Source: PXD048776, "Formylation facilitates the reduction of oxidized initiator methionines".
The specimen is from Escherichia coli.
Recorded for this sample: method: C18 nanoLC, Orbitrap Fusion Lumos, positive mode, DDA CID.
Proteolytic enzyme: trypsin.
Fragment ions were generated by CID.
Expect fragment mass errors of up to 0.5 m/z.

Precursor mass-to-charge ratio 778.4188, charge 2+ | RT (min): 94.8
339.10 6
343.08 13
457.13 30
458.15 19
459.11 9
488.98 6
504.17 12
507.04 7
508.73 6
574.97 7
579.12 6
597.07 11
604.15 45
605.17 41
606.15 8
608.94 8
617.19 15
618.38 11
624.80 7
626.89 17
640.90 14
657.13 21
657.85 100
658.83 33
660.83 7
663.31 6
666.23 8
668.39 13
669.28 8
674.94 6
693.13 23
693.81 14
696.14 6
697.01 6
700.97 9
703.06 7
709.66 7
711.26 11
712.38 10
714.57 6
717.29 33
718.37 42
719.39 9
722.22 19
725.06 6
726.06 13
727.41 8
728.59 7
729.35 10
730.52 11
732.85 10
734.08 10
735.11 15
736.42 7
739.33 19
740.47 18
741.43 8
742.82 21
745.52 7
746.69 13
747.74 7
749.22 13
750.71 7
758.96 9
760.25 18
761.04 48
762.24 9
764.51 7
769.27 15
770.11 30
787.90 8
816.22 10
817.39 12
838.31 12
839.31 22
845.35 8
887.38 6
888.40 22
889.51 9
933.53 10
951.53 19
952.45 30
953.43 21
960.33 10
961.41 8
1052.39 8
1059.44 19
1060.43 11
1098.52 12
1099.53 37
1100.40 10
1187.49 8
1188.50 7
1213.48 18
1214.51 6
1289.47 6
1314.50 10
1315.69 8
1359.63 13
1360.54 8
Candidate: PVATQVDDLLSEIR (85%)
PTMs: none | Theoretical neutral mass: 1554.8253 Da | Precursor mass error: -1.5 ppm | Intensity explained: 11% | Bonds covered: 8 of 13 | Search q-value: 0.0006 | Organism: Escherichia coli | Observed mass: 1554.823 Da
Fragment assignments:
- y(4), 504.17
- y(5), 617.19
- b(7), 711.26
- y(6), 730.52
- precursor-H2O++, 769.27
- y(7), 845.35
- y(8), 960.33
- y(8) 13C, 961.41
- b(10), 1052.39
- y(9), 1059.44
- y(9) 13C, 1060.43
- y(10), 1187.49
- y(10) 13C, 1188.50
- y(12), 1359.63
- y(12) 13C, 1360.54